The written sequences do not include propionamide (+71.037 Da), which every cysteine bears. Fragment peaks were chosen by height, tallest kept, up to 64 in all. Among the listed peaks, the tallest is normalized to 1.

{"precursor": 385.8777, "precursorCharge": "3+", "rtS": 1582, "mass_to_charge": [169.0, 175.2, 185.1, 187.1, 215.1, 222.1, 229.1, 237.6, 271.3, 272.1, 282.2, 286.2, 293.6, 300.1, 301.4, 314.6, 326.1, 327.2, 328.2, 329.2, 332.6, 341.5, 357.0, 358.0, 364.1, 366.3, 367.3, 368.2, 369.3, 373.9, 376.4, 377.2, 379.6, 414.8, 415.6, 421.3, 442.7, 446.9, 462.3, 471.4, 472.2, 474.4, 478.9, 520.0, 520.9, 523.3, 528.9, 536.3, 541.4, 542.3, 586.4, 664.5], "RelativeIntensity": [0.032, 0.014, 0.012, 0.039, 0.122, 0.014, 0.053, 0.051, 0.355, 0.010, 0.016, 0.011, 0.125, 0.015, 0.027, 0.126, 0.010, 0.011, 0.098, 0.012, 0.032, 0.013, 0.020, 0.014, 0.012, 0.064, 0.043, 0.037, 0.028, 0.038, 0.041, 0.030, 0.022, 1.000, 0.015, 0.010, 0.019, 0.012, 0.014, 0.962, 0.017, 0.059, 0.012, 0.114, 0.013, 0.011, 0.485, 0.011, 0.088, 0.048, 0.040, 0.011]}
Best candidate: VDLPEKPMAR
Confidence: 99%
Modified residues: none
Explained intensity: 69%
Bond coverage: 5 of 9
Measured neutral mass: 1154.611 Da
Order taken from the database: E5-K6, P7-R10
Ions assigned: a_2 187.1, b_2 215.1, y_4++ 237.6, y_8+++ 314.6, b_3 328.2, y_6++ 366.3, y_7++ 414.8, y_8++ 471.4, y_4 474.4, y_9-H2O++ 520.0, y_9++ 528.9

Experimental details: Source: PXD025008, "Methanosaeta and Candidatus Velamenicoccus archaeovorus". Experimental condition: run type: fraction series; organism: Methanosaeta and Candidatus Velamenicoccus archaeovorus (enrichment culture); material: cells; medium: methanogenic medium with limonene as carbon source; extract: 10 000 S pellet (10kS cells); fraction: gel slice 02. Proteins were proteolysed with trypsin. Spectra were acquired by CID fragmentation; the instrument was LTQ Orbitrap Velos. Fragment masses are of low resolution, good to about 0.5 m/z.